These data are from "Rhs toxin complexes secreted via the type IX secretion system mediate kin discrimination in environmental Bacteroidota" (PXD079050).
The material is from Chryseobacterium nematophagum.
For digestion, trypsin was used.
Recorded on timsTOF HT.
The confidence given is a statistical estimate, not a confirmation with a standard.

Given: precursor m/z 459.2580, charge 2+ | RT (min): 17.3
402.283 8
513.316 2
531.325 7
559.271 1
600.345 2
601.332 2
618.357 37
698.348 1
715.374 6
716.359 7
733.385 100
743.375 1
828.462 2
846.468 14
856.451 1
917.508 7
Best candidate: ALDSEKVR (0.99)
Mods: none; Formula: C38H68N12O14; Error: +4.0 ppm; Bond coverage: 5 of 7; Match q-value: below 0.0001; Measured neutral mass: 916.501 Da; Stretches of unproven order: K6-R8
Interpreted peaks: y3 402.283, y4 531.325, y5 618.357, y6 733.385, y7 846.468, y4-H2O 513.316, y5-H2O 600.345, y5-NH3 601.332, y6-H2O 715.374, y6-NH3 716.359, y7-H2O 828.462, parent 917.508